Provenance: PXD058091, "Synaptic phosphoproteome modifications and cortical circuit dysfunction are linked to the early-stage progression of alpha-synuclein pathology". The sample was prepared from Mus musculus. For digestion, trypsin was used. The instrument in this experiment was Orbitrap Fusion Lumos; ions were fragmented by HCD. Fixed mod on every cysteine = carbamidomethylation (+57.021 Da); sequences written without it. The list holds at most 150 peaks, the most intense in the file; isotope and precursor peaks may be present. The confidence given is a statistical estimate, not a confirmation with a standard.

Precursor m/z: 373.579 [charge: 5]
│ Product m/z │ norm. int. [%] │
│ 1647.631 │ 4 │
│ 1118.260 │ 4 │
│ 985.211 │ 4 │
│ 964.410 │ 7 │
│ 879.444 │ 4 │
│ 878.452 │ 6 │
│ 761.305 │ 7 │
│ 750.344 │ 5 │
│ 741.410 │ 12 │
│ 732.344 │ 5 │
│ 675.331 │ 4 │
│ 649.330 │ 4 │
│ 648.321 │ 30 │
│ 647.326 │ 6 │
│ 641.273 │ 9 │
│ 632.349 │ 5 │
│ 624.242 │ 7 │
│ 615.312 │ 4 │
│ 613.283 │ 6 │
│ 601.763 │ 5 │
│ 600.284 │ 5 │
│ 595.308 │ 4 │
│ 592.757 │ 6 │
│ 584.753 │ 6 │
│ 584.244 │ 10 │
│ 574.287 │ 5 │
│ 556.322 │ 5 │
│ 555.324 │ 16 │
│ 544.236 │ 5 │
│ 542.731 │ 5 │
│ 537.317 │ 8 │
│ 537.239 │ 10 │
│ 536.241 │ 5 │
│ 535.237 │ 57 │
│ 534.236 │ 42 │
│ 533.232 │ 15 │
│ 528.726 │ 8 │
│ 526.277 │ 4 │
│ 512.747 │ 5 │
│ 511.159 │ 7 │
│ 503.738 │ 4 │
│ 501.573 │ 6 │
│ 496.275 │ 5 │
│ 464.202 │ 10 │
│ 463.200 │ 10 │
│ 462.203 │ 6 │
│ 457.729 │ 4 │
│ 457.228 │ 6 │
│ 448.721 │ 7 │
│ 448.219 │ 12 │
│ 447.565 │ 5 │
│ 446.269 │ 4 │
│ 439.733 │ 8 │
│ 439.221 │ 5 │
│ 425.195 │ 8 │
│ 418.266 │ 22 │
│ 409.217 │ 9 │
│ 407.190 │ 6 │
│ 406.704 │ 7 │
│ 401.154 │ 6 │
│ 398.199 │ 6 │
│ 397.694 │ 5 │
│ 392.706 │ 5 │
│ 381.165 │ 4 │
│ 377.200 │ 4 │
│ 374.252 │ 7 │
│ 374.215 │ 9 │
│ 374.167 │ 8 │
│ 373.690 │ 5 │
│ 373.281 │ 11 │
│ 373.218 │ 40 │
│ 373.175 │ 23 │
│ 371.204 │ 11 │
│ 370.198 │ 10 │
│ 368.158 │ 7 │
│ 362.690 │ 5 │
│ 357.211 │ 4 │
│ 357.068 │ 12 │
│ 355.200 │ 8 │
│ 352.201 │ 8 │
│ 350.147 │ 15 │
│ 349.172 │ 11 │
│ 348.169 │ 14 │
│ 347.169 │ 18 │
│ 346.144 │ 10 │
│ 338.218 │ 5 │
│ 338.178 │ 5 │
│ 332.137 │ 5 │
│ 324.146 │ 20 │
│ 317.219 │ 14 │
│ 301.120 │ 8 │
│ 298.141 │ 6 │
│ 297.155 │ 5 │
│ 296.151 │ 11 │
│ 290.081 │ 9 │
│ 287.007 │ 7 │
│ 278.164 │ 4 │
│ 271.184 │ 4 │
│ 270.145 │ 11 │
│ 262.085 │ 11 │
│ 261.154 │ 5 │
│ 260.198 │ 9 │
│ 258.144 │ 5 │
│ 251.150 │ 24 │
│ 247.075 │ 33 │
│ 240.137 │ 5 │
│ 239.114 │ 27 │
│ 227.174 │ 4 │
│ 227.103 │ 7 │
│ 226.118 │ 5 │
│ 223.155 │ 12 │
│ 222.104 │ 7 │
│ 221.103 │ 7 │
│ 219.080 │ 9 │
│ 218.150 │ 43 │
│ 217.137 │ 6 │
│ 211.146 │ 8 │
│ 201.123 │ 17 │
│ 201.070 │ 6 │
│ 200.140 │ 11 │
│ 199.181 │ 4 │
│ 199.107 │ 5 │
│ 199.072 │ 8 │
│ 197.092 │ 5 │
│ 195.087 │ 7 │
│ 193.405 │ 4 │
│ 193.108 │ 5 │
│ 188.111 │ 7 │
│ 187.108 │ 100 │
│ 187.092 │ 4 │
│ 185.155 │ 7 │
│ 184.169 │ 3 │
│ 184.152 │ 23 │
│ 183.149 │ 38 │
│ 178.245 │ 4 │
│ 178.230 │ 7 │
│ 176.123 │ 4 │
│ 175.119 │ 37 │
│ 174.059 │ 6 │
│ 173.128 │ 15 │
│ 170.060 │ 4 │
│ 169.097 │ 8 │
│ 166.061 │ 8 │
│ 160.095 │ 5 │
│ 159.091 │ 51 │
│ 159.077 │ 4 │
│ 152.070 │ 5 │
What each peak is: 218.150 y2, 317.219 y3, 418.266 y4, 555.324 y5, 278.164 y5 2+, 741.410 y6, 371.204 y6 2+, 878.452 y7, 439.733 y7 2+, 496.275 y8 2+, 247.075 b2, 346.144 b3, 200.140 y2-H2O, 201.123 y2-NH3, 537.317 y5-H2O, 362.690 y6-NH3 2+, 219.080 a2, 350.147 internal ETH-H2O, 368.158 internal ETH, 409.217 internal HTVA, 425.195 internal WHT, 574.287 internal HLHW, 159.091 immonium W, 160.095 immonium W M+1, 556.322 y5 M+1
Possible identities: {"MDVCETHLHWHTVAK": 0.99}
Mods: only the fixed ones
Protein: Amyloid-beta precursor protein (App, P12023)
Position in protein: 141-155
Observed mass: 1862.859 Da